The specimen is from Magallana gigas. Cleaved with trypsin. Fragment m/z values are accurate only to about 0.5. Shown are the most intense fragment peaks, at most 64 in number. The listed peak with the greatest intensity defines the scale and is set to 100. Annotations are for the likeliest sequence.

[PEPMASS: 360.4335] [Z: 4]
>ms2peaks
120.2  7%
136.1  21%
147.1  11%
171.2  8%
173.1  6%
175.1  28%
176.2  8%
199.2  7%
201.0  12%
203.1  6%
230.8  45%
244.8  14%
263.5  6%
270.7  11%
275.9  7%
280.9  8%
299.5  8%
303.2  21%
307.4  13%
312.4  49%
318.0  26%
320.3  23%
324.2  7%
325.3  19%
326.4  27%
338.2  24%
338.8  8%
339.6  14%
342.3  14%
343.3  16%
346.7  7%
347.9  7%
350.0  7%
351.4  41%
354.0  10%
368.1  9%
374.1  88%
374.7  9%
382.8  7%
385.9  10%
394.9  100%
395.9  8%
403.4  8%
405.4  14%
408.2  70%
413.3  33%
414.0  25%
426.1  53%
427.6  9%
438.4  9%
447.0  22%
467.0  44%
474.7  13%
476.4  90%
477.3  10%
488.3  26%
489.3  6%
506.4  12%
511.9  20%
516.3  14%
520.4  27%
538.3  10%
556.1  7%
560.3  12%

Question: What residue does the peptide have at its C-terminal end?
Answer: Lysine, i.e. K.

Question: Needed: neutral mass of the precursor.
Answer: It comes to 1437.705 Da, via (m/z − 1.00728) × 4.

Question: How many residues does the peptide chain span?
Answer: 11 residues in total.

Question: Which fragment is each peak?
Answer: y1 +K = 147.1, y4++ +HFE = 280.9, y5++ +D = 338.2, y6++ +L = 394.9, y7++ +Y = 476.4, y8++ +A = 511.9, y10+++ +RP = 426.1, b2 +YR = 320.3, b4 +PA = 488.3, b4++ = 244.8, b5++ +Y = 326.4, y4 or y9++ = 560.3, immonium F = 120.2, b4 isotope = 489.3

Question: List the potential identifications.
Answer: YRPAYLDHFEK - near certain